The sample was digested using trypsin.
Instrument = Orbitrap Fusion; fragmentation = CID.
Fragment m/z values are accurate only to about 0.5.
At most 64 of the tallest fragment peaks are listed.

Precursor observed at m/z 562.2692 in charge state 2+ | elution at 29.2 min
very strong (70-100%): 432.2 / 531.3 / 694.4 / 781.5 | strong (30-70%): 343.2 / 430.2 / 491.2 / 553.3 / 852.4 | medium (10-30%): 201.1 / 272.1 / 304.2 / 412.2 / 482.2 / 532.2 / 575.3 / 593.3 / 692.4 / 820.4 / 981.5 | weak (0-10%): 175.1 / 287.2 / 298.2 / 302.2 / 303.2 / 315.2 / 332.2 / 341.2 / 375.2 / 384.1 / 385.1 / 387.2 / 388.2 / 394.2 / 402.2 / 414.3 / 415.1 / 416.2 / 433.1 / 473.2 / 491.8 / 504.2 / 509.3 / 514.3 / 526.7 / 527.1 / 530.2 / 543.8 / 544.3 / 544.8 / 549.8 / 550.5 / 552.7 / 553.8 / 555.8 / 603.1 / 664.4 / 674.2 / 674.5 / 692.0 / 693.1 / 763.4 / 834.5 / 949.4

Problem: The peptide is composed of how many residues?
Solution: It contains 10 residues.

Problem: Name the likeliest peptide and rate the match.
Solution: AAEASYVQER, 99%

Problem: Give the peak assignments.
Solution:
- y(6), 781.5
- y(4), 531.3
- y(5), 694.4
- y(3), 432.2
- precursor-H2O++, 553.3
- y(7), 852.4
- y(8)++, 491.2
- b(5), 430.2
- b(4), 343.2
- b(7), 692.4
- b(3), 272.1
- y(2), 304.2
- b(6), 593.3
- b(6)-H2O, 575.3
- y(8), 981.5
- y(8)-H2O++, 482.2
- b(8), 820.4
- b(5)-H2O, 412.2
- y(4) M+1, 532.2
- b(9), 949.4
- y(1), 175.1
- y(3) M+1, 433.1
- y(6)-H2O, 763.4
- y(7)-H2O, 834.5
- y(9)++, 526.7
- a(5), 402.2
- a(4), 315.2
- a(7), 664.4
- y(3)-NH3, 415.1
- y(3)-H2O, 414.3

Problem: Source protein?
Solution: Clathrin light chain (AB1Y20_006452, A0AB34IZU8), residues 177 to 186.

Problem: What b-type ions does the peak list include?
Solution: b3, b4, b5, b6, b7, b8 and b9.

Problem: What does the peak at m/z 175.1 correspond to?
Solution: That peak, m/z 175.1, is y(1): the last residue (R), charge 1+.